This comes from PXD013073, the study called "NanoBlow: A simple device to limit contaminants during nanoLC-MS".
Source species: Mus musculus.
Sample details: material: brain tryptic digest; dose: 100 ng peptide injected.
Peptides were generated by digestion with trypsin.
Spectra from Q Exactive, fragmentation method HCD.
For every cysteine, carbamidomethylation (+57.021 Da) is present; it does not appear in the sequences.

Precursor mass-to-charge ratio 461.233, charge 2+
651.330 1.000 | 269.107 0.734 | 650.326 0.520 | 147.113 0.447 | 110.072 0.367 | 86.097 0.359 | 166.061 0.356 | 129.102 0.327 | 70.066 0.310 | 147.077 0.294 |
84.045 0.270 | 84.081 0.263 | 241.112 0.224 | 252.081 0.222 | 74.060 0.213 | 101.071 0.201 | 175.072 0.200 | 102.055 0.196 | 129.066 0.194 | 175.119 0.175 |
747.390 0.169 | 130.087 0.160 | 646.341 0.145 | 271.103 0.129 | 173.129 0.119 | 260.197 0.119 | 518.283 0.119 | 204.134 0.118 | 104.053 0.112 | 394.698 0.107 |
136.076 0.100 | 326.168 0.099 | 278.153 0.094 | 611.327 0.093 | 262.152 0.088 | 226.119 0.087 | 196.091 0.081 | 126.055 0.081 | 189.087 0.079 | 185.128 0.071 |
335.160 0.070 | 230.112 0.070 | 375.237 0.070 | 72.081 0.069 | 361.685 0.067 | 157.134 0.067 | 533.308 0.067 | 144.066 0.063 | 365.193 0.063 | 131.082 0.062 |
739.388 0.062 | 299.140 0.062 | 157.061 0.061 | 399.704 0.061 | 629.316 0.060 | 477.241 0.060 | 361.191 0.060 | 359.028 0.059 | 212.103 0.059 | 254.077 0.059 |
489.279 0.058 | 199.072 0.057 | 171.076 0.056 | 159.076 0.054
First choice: SSTQEEIK
Conf.: confident, 99%
Chemical formula: C37H64N10O17
Monoisotopic mass: 920.4451 Da
Cleavages seen: 5 of 7
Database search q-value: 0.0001
Neutral mass: 920.451 Da
Residues whose order the peaks leave open: none
Peak assignments: 147.113 is y1; 260.197 is y2; 518.283 is y4; 646.341 is y5; 747.390 is y6; 175.072 is b2; 129.102 is y1-H2O; 130.087 is y1-NH3; 629.316 is y5-NH3; 365.193 is y6-H2O^2+; 157.061 is b2-H2O; 147.077 is a2; 74.060 is Imm-T; 84.045 is Imm-E-H2O; 84.081 is Imm-K-NH3; 86.097 is Imm-L/I; 101.071 is Imm-Q; 102.055 is Imm-E